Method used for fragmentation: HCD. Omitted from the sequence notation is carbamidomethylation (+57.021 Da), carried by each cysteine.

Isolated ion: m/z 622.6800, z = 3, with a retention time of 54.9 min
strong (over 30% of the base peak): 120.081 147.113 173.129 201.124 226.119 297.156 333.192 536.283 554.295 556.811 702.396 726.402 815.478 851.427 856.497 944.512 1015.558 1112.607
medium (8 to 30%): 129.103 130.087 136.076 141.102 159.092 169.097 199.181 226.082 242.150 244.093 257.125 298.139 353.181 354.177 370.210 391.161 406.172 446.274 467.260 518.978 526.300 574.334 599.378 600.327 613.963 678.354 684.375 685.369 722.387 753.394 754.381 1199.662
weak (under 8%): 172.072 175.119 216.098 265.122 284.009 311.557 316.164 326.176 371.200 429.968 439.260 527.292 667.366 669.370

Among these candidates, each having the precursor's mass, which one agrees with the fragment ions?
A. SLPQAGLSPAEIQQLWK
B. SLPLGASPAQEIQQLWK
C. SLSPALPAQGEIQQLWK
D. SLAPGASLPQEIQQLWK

A, peptide SLPQAGLSPAEIQQLWK.

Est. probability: 99%
Peak labels: 129.103: y1-18, 130.087: y1-17, 141.102: internal-PA-28, 147.113: y1, 159.092: Imm-W, 169.097: internal-PA, 173.129: a2, 201.124: b2, 226.119: internal-PQ, 242.150: internal-IQ, 257.125: internal-QQ, 297.156: internal-PQA, 298.139: internal-PAE, 316.164: y2-17, 333.192: y2, 354.177: internal-PQAG, 370.210: internal-IQQ, 446.274: y3, 467.260: internal-PQAGL, 526.300: a6, 536.283: b6-18, 554.295: b6, 556.811: y9^2+, 574.334: y4, 600.327: y10^2+, 667.366: b7, 685.369: y12^2+, 702.396: y5, 815.478: y6, 944.512: y7, 1015.558: y8, 1112.607: y9, 1199.662: y10